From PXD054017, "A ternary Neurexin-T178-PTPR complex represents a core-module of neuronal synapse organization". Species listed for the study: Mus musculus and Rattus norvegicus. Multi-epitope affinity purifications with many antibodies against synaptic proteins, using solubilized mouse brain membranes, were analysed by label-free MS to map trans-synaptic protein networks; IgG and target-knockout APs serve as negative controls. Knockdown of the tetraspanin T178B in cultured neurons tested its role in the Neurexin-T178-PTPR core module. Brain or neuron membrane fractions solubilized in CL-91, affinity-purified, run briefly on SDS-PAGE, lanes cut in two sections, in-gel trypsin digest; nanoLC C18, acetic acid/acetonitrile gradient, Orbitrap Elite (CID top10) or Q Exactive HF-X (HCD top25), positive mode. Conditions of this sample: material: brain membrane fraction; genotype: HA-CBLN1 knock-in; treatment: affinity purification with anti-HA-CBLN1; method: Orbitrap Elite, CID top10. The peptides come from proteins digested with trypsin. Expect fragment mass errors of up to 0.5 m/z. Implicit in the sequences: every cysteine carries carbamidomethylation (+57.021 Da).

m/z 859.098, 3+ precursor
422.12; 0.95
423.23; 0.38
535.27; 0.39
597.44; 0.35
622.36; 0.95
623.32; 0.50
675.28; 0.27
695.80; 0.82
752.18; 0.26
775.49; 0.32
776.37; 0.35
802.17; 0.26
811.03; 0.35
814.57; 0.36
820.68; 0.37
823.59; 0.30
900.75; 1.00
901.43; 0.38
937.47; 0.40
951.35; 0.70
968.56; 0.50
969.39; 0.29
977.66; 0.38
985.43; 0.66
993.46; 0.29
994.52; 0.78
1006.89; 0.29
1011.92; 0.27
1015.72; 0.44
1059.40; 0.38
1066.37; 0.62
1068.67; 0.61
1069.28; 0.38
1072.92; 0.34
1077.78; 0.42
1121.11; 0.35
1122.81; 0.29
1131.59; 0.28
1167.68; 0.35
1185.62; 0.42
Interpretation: DVVMTQTPLSLPVSLGDQ(+0.98)ASISCR
Match confidence: very likely, 95%
Share of listed intensity explained: 67% | Bonds covered: 14 of 23 | Order not shown by the fragments: D1-V3, P8-L9, P12-L15, D17-A19, C23-R24
What each peak is:
- 422.12: y3
- 423.23: y3 M+1
- 535.27: y4
- 622.36: y5
- 623.32: y5 M+1
- 675.28: y6-H2O
- 695.80: y13^2+
- 752.18: y14^2+
- 775.49: b7
- 901.43: y17^2+
- 937.47: y8
- 951.35: y18^2+
- 977.66: b19^2+
- 985.43: b9
- 994.52: y9
- 1006.89: y19-H2O^2+ or y19-NH3^2+
- 1011.92: b20-H2O^2+
- 1015.72: y19^2+
- 1066.37: y20^2+
- 1068.67: b21-H2O^2+
- 1077.78: b21^2+
- 1121.11: b22^2+
- 1122.81: y21-H2O^2+
- 1131.59: y21^2+
- 1185.62: b11